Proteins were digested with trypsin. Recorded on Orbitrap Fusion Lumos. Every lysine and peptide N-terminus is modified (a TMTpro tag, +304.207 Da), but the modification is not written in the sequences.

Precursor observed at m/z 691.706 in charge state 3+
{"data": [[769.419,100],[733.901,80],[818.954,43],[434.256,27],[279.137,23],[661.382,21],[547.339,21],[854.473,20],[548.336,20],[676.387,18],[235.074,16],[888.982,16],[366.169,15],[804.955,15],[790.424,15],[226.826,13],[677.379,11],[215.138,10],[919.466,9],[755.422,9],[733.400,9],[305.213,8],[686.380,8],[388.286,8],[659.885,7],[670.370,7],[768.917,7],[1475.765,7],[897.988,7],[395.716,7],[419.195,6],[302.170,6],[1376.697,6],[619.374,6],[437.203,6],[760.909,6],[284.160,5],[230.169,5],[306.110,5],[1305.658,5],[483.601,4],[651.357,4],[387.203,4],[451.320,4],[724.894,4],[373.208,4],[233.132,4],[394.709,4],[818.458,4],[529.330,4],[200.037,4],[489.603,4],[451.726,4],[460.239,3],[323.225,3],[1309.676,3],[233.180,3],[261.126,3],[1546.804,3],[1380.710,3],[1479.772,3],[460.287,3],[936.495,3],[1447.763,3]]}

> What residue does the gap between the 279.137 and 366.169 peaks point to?
The spacing comes out at 87.032. That corresponds to serine (S), residue mass 87.032.

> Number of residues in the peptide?
It has 13 residues.

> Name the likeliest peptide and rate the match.
ELNEEKDAVASM(+15.99)L
Certainty: 0.99
Lower-ranked matches: nothing close

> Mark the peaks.
y2-CH4SO = 215.138, int. SM(+15.99) = 235.074, y2-H2O = 261.126, y2 = 279.137, y3-CH4SO = 302.170, intact tag = 305.213, int. ASM(+15.99) = 306.110, y3 = 366.169, y4-CH4SO = 373.208, y4-H2O = 419.195, b1 = 434.256, y4 = 437.203, b2-H2O = 529.330, b2 = 547.339, int. KD = 548.336, int. KDA = 619.374, b3 = 661.382, precursor-CH4SO+++ = 670.370, b6++ = 676.387, int. EKD = 677.379, b7-H2O++ = 724.894, b7++ = 733.901, b8-NH3++ = 760.909, b8++ = 769.419, b4 = 790.424, b9++ = 818.954, b10++ = 854.473, b11-H2O++ = 888.982, b11++ = 897.988, b5 = 919.466